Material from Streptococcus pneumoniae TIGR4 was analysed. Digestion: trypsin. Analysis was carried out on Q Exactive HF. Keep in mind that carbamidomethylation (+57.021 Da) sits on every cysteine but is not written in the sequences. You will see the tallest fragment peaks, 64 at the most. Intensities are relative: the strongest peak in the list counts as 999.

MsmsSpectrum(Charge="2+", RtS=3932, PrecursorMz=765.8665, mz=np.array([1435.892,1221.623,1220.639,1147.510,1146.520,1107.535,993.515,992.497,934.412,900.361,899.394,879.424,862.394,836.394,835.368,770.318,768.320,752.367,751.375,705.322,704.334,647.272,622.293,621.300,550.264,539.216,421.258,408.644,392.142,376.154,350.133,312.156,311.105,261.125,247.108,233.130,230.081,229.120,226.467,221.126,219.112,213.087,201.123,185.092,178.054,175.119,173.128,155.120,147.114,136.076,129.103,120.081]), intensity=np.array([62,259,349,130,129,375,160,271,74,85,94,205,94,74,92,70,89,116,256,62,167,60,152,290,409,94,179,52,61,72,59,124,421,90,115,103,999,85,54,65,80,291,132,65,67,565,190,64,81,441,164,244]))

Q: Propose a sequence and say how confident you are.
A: {"YM[+15.9949]IDLQSQDFVR": "very strong, 99%"}

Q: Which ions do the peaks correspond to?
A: y1 175.119, imm Y 136.076, b2 311.105, y9 1107.535, y10 1220.639, y8 992.497, y6 751.375, imm F 120.081, y7 879.424, y3 421.258, b2-CH4SO 247.108, b4 539.216, y7-NH3 862.394, internal-M[+15.9949]ID 376.154

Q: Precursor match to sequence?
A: We calculate m/z 765.8665, so the error is 0.0 ppm.

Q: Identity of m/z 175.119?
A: mz=175.119; ion=y1; description=the last residue (R), charge 1+